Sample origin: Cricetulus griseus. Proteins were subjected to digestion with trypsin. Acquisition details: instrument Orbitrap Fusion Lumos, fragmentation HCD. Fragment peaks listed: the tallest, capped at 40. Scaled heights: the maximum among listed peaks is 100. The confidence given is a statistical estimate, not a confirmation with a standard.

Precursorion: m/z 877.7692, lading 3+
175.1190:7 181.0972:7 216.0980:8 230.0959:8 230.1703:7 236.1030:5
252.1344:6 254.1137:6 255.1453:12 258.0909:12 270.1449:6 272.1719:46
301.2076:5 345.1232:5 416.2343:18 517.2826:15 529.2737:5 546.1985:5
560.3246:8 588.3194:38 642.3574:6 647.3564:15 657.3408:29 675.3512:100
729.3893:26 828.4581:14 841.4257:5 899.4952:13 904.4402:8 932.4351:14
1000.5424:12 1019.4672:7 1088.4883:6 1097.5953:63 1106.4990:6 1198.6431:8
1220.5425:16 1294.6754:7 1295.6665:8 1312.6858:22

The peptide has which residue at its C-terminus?
Arginine (R).

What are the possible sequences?
#1 (+229.16)-ADTASPC(+57.02)SSNVNTPTAVSLQEPR [99%]

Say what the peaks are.
675.3512 -> b5; 1097.5953 -> y10; 272.1719 -> y2; 588.3194 -> b4; 657.3408 -> b5-H2O; 729.3893 -> y6; 1312.6858 -> y12; 416.2343 -> b2; 1220.5425 -> b10; 647.3564 -> a5; 517.2826 -> b3; 932.4351 -> b7; 828.4581 -> y7; 899.4952 -> y8; 258.0909 -> int PC(+57.02); 255.1453 -> y2-NH3; 1000.5424 -> y9; 904.4402 -> a7; 1295.6665 -> y12-NH3; 230.0959 -> int PC(+57.02)-CO; 560.3246 -> a4; 1198.6431 -> y11; 216.0980 -> int NT; 175.1190 -> y1; 1019.4672 -> b8; 1294.6754 -> y12-H2O; 230.1703 -> cleaved tag; 252.1344 -> int PTA-H2O; 1088.4883 -> b9-H2O; 270.1449 -> int PTA; 642.3574 -> y5; 1106.4990 -> b9; 529.2737 -> y4; 345.1232 -> int SPC(+57.02); 546.1985 -> int PC(+57.02)SSN; 841.4257 -> y16-H2O++; 301.2076 -> b1

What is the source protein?
La-related protein 4 isoform X2 (Larp4, A0A9J7JC52), residues 591 to 613.

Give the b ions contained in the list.
b1, b2, b3, b4, b5, b7, b8, b9 and b10.